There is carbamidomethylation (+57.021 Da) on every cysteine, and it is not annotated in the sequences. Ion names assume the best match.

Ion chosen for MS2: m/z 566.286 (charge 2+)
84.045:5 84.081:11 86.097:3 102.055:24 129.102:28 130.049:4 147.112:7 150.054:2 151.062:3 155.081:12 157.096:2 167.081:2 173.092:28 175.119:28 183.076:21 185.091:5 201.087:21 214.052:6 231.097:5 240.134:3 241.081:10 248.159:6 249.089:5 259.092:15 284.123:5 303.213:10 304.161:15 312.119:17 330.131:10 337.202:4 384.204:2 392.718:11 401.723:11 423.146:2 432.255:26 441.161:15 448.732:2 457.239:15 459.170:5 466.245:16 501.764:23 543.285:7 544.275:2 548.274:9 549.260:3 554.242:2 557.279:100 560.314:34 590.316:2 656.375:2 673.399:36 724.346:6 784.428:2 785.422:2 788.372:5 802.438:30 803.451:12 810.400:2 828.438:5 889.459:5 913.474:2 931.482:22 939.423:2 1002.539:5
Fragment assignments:
  175.119 y1 +R
  304.161 y2 +E
  432.255 y3 +K
  560.314 y4 +Q
  673.399 y5 +L
  337.202 y5²⁺
  802.438 y6 +E
  401.723 y6²⁺
  931.482 y7 +E
  466.245 y7²⁺
  501.764 y8²⁺ +A
  201.087 b2 +EA
  330.131 b3 +E
  459.170 b4 +E
  543.285 y4-NH3
  656.375 y5-NH3
  784.428 y6-H2O
  785.422 y6-NH3
  392.718 y6-H2O²⁺
  913.474 y7-H2O
  457.239 y7-H2O²⁺
  183.076 b2-H2O
  312.119 b3-H2O
  441.161 b4-H2O
  554.242 b5-H2O
  810.400 b7-H2O
  102.055 a1
  173.092 a2
  557.279 prec-H2O²⁺
  231.097 int EE-CO
  241.081 int EE-H2O
  259.092 int EE
  84.045 E-H2O immonium
  84.081 K-NH3 immonium
  86.097 L/I immonium
Plausible peptides:
  EAEELQKER (99%)
Modified residues: none; Elemental formula: C46H78N14O19; Calculated monoisotopic mass: 1130.5568 Da; Share of listed intensity explained: 78%; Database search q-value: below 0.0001; Protein match: Eukaryotic translation initiation factor 3 subunit A (100116055, A0A7M7GFH7); Residues: 673-681; Taxon: Nasonia vitripennis; Measured neutral mass: 1130.557 Da; Order not fixed by the main ion series: none

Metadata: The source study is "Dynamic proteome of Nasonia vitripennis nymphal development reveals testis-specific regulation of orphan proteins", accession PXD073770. Organism: Nasonia vitripennis. Peptides were produced with trypsin as the protease. These spectra were measured on Q Exactive HF.